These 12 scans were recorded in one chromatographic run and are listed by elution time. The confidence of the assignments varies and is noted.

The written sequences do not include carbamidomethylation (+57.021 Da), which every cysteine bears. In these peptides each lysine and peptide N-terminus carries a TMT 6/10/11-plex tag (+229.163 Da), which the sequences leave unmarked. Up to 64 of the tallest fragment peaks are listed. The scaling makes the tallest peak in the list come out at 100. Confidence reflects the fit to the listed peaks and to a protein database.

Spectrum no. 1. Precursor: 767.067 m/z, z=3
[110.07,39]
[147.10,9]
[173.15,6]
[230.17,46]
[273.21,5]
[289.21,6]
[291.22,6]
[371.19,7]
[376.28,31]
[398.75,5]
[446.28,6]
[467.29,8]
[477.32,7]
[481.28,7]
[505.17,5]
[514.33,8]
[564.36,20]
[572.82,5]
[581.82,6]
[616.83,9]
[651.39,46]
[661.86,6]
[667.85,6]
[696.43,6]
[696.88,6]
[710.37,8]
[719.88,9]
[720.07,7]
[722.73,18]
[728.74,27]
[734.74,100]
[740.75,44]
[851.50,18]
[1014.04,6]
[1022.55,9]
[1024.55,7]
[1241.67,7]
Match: QRIS(+79.97)QHGGSSTSLSSTK (confidence 0.90) or QRISQHGGS(+79.97)STSLSSTK (confidence 0.05)
The site of the modification is ambiguous.
Chemical formula: C86[13C]8H162N27[15N]2O35P | Intensity explained: 41%
Peaks accounted for (best match): 230.17 [tag ion] | 651.39 [y4] | 110.07 [Imm-H] | 376.28 [y1] | 564.36 [y3] | 851.50 [y6] | 514.33 [b2] | 481.28 [b6-98^2] | 477.32 [y2] | 581.82 [b9-98^2] | 696.43 [b4-98]

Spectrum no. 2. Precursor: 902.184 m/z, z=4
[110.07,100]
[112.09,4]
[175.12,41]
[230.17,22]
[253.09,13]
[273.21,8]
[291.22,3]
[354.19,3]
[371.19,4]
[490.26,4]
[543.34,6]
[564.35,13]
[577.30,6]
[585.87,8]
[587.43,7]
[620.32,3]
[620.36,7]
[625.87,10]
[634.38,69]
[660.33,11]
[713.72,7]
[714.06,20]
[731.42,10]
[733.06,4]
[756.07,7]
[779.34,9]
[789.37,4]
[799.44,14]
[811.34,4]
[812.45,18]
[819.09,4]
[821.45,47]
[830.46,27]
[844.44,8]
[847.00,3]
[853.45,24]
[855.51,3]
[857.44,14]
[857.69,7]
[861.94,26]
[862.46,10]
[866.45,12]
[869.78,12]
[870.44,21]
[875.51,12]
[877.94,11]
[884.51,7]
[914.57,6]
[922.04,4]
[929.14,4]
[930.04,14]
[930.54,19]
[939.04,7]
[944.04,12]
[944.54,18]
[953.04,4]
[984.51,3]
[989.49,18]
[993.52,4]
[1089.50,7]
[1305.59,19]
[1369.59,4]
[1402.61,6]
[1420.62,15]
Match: KTPEGRAS(+79.97)PALGSGHHDGSGDSLEM(+15.99)SSLDR (confidence 0.90)
Chemical formula: C139[13C]8H240N43[15N]2O56PS | Intensity explained: 48%
Peaks accounted for: 110.07 [Imm-H] | 634.38 [b8-98^2] | 175.12 [y1] | 230.17 [tag ion] | 1305.59 [y13-64] | 944.54 [b15-98^2 isotope] | 989.49 [y9-64] | 1420.62 [y14-64] | 564.35 [b6^2] | 875.51 [b14-98^2] | 944.04 [b15-98^2] | 660.33 [y6-64] | 779.34 [y15-64^2] | 587.43 [b1] | 577.30 [y5] | 1402.61 [y27-17^2] | 914.57 [b4] | 490.26 [y4] | 811.34 [y15^2] | 789.37 [y7-64] | 112.09 [Imm-R-17] | 1369.59 [y13] | 847.00 [b13-98^2] | 984.51 [b15-17^2]

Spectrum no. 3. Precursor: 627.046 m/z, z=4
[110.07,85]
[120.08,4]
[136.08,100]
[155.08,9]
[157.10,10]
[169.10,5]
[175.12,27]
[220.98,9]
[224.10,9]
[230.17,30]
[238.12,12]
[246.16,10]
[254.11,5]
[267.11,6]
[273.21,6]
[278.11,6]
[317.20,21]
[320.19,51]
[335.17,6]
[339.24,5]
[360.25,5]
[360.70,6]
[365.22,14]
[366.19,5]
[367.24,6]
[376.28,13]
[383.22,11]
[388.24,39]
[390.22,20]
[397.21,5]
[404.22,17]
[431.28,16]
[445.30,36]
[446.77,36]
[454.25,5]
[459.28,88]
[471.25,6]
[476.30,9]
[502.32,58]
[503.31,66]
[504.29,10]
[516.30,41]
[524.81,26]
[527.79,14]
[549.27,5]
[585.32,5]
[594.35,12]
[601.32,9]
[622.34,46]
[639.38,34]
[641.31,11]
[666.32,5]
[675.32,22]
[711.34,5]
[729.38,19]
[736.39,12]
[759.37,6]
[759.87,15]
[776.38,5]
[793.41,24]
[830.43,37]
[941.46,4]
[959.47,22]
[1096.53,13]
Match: SAAYNGPPAS(+79.97)PSHETGAFAHAR (confidence 0.70) or SAAYNGPPASPS(+79.97)HETGAFAHAR (confidence 0.30)
The site of the modification is ambiguous.
Peaks accounted for (best match): 136.08 [Imm-Y] | 459.28 [b3] | 110.07 [Imm-H] | 622.34 [b4] | 388.24 [b2] | 830.43 [y8] | 230.17 [tag ion] | 175.12 [y1] | 793.41 [b6] | 675.32 [y13-98^2] | 959.47 [y9] | 317.20 [b1] | 729.38 [y7] | 431.28 [a3] | 1096.53 [y10] | 594.35 [a4] | 736.39 [b5] | 383.22 [y3] | 246.16 [y2] | 155.08 [int. GP] | 601.32 [y5] | 267.11 [int. HE] | 278.11 [int. YN] | 759.37 [y15-98^2] | 776.38 [b6-17] | 360.25 [a2] | 366.19 [y3-17] | 169.10 [int. PA] | 454.25 [y4] | 941.46 [y9-18] | 120.08 [Imm-F]

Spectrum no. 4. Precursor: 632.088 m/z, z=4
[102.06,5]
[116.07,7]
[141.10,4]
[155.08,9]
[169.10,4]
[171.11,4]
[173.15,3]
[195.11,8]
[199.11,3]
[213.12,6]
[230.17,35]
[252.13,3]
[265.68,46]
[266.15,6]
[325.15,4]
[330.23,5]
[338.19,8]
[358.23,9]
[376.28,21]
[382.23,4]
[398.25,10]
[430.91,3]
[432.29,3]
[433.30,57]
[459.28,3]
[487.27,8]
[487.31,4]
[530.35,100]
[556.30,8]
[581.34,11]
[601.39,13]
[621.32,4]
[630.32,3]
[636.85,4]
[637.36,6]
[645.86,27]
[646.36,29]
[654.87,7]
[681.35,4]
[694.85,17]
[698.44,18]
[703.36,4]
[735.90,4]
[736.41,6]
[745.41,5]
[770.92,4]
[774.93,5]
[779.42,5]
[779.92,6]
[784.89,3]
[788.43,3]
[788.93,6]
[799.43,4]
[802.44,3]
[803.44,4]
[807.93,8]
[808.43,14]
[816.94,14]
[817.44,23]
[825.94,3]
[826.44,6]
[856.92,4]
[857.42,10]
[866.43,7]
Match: QES(+79.97)FTKEPTSGPPAPGK (confidence 0.95) or QESFT(+79.97)KEPTSGPPAPGK (confidence 0.05)
The site of the modification is ambiguous.
Chemical formula: C101[13C]12H181N23[15N]3O36P | Intensity explained: 79%
Peaks accounted for (best match): 530.35 [y3] | 433.30 [y2] | 265.68 [y3^2] | 230.17 [tag ion] | 646.36 [b7-98^2 isotope] | 645.86 [b7-98^2] | 817.44 [b11-98^2 isotope] | 376.28 [y1] | 698.44 [y5] | 694.85 [b7^2] | 816.94 [b11-98^2] | 601.39 [y4] | 581.34 [b6-98^2] | 857.42 [b11-17^2] | 398.25 [y6^2] | 358.23 [b1] | 155.08 [int. GP] | 556.30 [b3-98] | 195.11 [int. PP] | 487.27 [b2] | 788.93 [b10-98^2 isotope] | 266.15 [int. PPA] | 330.23 [a1] | 102.06 [Imm-E] | 141.10 [int. PA-28] | 171.11 [int. PT-28] | 169.10 [int. PA] | 487.31 [int. KE] | 856.92 [b11-18^2] | 621.32 [b6-18^2] | 703.36 [b4-98] | 784.89 [b9-18^2] | 788.43 [b10-98^2] | 252.13 [int. GPP] | 630.32 [b6^2] | 459.28 [a2] | 199.11 [int. PT]

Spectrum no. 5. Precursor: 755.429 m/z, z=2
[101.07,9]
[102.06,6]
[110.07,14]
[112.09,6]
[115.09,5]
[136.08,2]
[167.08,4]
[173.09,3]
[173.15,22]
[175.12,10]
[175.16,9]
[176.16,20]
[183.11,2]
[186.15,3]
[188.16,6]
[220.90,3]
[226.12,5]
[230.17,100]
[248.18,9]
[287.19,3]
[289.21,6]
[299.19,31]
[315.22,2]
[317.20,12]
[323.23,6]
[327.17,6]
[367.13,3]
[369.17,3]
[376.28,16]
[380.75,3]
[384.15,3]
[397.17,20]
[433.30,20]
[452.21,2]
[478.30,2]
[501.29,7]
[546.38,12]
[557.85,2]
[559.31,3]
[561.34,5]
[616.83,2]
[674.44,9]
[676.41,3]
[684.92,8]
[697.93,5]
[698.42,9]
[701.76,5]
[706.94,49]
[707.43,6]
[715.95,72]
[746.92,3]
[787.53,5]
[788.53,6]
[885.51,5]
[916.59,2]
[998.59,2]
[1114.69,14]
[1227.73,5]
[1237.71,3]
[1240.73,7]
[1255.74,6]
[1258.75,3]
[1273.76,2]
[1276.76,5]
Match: S(+79.97)PTQLQLGK (confidence 0.85)
Chemical formula: C58[13C]8H115N14[15N]2O21P | Intensity explained: 30%
Peaks accounted for: 230.17 [tag ion] | 397.17 [b1] | 433.30 [y2] | 376.28 [y1] | 546.38 [y3] | 674.44 [y4] | 101.07 [Imm-Q] | 787.53 [y5] | 369.17 [a1]

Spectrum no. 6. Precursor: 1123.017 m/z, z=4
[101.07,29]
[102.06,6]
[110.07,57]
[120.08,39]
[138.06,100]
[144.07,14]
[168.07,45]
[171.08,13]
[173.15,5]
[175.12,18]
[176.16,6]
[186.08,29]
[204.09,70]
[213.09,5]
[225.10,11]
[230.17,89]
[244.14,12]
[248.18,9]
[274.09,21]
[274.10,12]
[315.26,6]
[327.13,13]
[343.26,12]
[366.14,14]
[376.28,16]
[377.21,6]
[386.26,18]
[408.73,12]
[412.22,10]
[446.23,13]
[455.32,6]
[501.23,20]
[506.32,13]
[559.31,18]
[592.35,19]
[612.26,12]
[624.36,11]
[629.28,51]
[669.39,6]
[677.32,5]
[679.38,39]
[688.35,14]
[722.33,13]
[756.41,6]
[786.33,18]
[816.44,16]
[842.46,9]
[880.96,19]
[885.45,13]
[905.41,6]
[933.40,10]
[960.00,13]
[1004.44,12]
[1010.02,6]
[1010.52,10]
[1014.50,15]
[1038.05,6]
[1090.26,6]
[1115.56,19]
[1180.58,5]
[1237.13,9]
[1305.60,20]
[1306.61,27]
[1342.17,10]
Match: IYYSEETSS(+79.97)DQGNEDEEEPKEASSSTELHSSEK (confidence 0.35) or IYYSEETS(+79.97)SDQGNEDEEEPKEASSSTELHSSEK (confidence 0.35)
The site of the modification is ambiguous.
Peaks accounted for (best match): 230.17 [tag ion] | 110.07 [Imm-H] | 679.38 [y4] | 101.07 [Imm-Q] | 1115.56 [b7] | 592.35 [y3] | 816.44 [y5] | 376.28 [y1] | 1014.50 [b6] | 885.45 [b5] | 506.32 [b2] | 343.26 [b1] | 408.73 [y5^2] | 669.39 [b3] | 756.41 [b4] | 102.06 [Imm-E] | 315.26 [a1] | 1038.05 [y15^2]

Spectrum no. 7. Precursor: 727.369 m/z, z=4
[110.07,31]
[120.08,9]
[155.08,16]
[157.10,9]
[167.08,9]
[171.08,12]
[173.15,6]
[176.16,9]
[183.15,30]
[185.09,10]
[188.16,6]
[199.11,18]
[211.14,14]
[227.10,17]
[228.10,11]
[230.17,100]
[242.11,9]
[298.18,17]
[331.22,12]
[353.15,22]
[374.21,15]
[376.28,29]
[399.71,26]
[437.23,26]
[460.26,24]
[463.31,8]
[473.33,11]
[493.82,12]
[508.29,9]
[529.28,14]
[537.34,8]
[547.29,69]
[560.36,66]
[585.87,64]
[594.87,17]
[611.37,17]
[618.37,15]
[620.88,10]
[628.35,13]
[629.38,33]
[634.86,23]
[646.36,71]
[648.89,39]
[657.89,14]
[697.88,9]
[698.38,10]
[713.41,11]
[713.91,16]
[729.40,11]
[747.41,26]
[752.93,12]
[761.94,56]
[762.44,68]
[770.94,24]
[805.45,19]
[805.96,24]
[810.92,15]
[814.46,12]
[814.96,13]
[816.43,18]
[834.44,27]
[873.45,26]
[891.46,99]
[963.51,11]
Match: TESVTSGPLS(+79.97)PEGSPSKS(+79.97)PSK (confidence 0.60) or TESVTSGPLSPEGS(+79.97)PSKS(+79.97)PSK (confidence 0.35)
The site of the modification is ambiguous.
Peaks accounted for (best match): 230.17 [tag ion] | 891.46 [b7] | 646.36 [b4] | 547.29 [b3] | 560.36 [y3] | 585.87 [y7-98^2] | 629.38 [y4-98] | 183.15 [int. PL-28] | 376.28 [y1] | 834.44 [b6] | 873.45 [b7-18] | 747.41 [b5] | 460.26 [b2] | 770.94 [y11-98^2] | 634.86 [y7^2] | 199.11 [int. PE-28] | 816.43 [b6-18] | 227.10 [int. PE] | 155.08 [int. GP] | 810.92 [y11-18^2] | 618.37 [a4] | 657.89 [y9-98^2] | 211.14 [int. PL] | 529.28 [b3-18] | 628.35 [b4-18] | 331.22 [b1] | 493.82 [y5-98^2] | 729.40 [b5-18] | 185.09 [int. SP] | 698.38 [y9-18^2 isotope] | 242.11 [int. SGP] | 157.10 [int. SP-28] | 697.88 [y9-18^2] | 167.08 [int. SP-18] | 537.34 [y6-98^2] | 463.31 [y2]

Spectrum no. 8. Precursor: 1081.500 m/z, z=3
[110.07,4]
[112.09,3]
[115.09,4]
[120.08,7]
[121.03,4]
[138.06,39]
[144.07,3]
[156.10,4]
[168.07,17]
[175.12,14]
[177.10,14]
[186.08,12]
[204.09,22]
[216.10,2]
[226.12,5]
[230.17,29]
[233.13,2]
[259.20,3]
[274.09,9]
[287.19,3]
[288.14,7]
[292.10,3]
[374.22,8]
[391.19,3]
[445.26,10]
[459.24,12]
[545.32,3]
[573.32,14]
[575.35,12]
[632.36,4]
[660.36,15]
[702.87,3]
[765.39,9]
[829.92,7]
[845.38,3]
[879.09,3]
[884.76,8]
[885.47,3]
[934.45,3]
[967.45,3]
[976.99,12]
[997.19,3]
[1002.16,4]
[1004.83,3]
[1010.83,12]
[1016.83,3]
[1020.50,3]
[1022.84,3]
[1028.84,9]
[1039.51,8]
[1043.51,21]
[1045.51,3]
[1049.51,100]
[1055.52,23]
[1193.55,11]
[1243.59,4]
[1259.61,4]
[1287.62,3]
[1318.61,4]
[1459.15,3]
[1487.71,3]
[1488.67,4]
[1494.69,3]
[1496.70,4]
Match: GSAQSPQET(+79.97)GEISRPQSPESDRDIFGAS (confidence 0.45) or GSAQSPQETGEISRPQS(+79.97)PESDRDIFGAS (confidence 0.30) or GSAQSPQETGEIS(+79.97)RPQSPESDRDIFGAS (confidence 0.15)
The site of the modification is ambiguous.
Peaks accounted for (best match): 230.17 [tag ion] | 660.36 [b5] | 573.32 [b4] | 1193.55 [y11] | 445.26 [b3] | 765.39 [y7] | 374.22 [b2] | 120.08 [Imm-F] | 1488.67 [y14-17] | 632.36 [a5] | 287.19 [b1] | 967.45 [y9] | 112.09 [Imm-R-17] | 545.32 [a4] | 885.47 [b7] | 259.20 [a1] | 216.10 [y3-18]

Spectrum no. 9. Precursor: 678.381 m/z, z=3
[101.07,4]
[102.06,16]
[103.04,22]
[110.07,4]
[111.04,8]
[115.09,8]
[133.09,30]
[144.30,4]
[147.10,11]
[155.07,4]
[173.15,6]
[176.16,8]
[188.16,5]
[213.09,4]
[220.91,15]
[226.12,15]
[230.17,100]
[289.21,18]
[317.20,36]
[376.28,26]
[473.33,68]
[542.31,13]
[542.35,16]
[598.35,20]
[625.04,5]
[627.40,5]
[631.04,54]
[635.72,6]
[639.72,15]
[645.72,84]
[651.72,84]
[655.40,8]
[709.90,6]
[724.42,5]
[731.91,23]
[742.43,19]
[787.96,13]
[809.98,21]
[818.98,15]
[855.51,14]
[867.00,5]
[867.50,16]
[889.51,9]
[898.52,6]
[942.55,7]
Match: SPQLSLSPRPTS(+79.97)PK (confidence 0.98)
Chemical formula: C81[13C]8H152N21[15N]2O28P | Intensity explained: 57%
Peaks accounted for: 230.17 [tag ion] | 645.72 [p-98^3] | 473.33 [y2] | 317.20 [b1] | 376.28 [y1] | 731.91 [b12-98^2] | 809.98 [y13-98^2] | 598.35 [b9^2] | 742.43 [b5] | 289.21 [a1] | 542.35 [y3-98] | 226.12 [int. PQ] | 855.51 [b6] | 542.31 [b3] | 655.40 [b4] | 942.55 [b7] | 627.40 [a4] | 724.42 [b5-18] | 101.07 [Imm-Q]

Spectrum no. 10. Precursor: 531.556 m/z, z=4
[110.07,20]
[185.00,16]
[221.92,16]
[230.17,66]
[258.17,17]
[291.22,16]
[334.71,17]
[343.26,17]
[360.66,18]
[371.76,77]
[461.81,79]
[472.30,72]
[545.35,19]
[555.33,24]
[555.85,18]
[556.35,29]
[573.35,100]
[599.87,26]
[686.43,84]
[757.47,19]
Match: IETIAASSTPT(+79.97)PIRK (confidence 0.90) or IETIAASST(+79.97)PTPIRK (confidence 0.05)
The site of the modification is ambiguous.
Chemical formula: C85[13C]8H162N21[15N]2O30P | Intensity explained: 77%
Peaks accounted for (best match): 573.35 [b3] | 686.43 [b4] | 461.81 [y6-98^2] | 371.76 [y4^2] | 472.30 [b2] | 230.17 [tag ion] | 555.33 [b3-18] | 757.47 [b5] | 545.35 [a3] | 555.85 [y8-98^2] | 343.26 [b1]

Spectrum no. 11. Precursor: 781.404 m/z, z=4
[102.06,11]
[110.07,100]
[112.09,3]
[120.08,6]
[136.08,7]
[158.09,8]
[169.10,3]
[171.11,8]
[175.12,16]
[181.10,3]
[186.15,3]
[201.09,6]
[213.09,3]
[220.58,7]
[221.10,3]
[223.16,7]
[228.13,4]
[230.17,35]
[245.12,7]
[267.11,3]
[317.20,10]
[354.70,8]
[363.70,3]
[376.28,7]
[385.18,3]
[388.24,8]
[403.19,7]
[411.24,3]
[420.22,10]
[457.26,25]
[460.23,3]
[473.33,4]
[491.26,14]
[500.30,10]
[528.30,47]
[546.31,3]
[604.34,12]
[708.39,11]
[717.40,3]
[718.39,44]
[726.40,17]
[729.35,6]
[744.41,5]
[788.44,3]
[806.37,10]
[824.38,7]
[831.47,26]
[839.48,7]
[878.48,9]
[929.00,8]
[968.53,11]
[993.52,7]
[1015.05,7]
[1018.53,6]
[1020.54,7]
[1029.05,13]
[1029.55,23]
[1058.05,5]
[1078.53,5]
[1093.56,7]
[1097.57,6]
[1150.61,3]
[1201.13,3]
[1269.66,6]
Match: SAS(+79.97)APTLAETEKETAEHLNLAGTSR (confidence 0.95)
Chemical formula: C123[13C]8H219N34[15N]2O49P | Intensity explained: 79%
Peaks accounted for: 110.07 [Imm-H] | 528.30 [b4-98] | 718.39 [y7] | 230.17 [tag ion] | 831.47 [y8] | 457.26 [b3-98] | 1029.55 [b16-98^2 isotope] | 726.40 [b6-98] | 175.12 [y1] | 491.26 [y5] | 1029.05 [b16-98^2] | 604.34 [y6] | 102.06 [Imm-E] | 968.53 [y9] | 420.22 [y4] | 317.20 [b1] | 806.37 [b6-18] | 878.48 [y14^2] | 158.09 [y1-17] | 388.24 [b2] | 929.00 [b14-98^2] | 1093.56 [y18^2] | 839.48 [b7-98] | 824.38 [b6] | 993.52 [y16^2] | 403.19 [y4-17] | 245.12 [y2-17] | 1097.57 [y10] | 201.09 [int. AE] | 1269.66 [y12] | 1058.05 [y17^2] | 228.13 [int. LN] | 1150.61 [y11-18] | 717.40 [int. ETEK] | 267.11 [int. EH] | 112.09 [Imm-R-17] | 169.10 [int. AP]

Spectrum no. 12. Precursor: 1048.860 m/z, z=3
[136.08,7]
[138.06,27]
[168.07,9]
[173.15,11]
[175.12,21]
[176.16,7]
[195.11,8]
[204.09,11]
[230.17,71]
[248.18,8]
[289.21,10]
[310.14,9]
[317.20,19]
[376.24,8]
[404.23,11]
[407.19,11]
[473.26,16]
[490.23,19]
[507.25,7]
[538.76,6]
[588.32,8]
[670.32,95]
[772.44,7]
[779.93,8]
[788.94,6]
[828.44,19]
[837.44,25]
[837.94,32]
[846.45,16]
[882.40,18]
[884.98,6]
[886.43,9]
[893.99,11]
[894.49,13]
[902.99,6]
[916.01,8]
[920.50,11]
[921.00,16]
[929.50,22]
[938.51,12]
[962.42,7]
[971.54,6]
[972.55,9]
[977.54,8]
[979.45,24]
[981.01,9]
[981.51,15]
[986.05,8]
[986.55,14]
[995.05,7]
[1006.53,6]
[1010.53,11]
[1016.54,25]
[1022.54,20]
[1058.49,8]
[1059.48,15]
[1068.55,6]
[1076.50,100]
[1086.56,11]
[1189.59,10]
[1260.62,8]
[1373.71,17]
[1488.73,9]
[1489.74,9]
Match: SSS(+79.97)TGNLLDKDDLALPPPDYGTSSR (confidence 0.75) or SSST(+79.97)GNLLDKDDLALPPPDYGTSSR (confidence 0.20)
The site of the modification is ambiguous.
Peaks accounted for (best match): 1076.50 [y10] | 670.32 [y6] | 230.17 [tag ion] | 837.94 [b12-98^2 isotope] | 837.44 [b12-98^2] | 979.45 [y9] | 929.50 [b14-98^2] | 175.12 [y1] | 317.20 [b1] | 490.23 [y9^2] | 882.40 [y8] | 1373.71 [y13] | 473.26 [b3-98] | 1059.48 [y10-17] | 981.51 [y16^2 isotope] | 986.55 [b15-98^2 isotope] | 894.49 [b13-98^2 isotope] | 407.19 [int. PPPD] | 404.23 [b2] | 1086.56 [b9-98] | 893.99 [b13-98^2] | 1189.59 [y11] | 289.21 [a1] | 310.14 [int. PPD] | 981.01 [y16^2] | 886.43 [b12^2] | 1489.74 [y14 isotope] | 1488.73 [y14] | 588.32 [int. DKD] | 1058.49 [y10-18] | 779.93 [b11-98^2] | 195.11 [int. PP] | 1260.62 [y12] | 986.05 [b15-98^2] | 376.24 [a2] | 136.08 [Imm-Y] | 507.25 [y5] | 962.42 [y9-17] | 538.76 [y10^2] | 971.54 [b8-98]

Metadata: The sample analysed here came from Mus musculus. Conditions of this sample: method: TMT labelled, phosphopeptide enrichment, LC-MS/MS. Protease: trypsin. Fragmentation was carried out by HCD.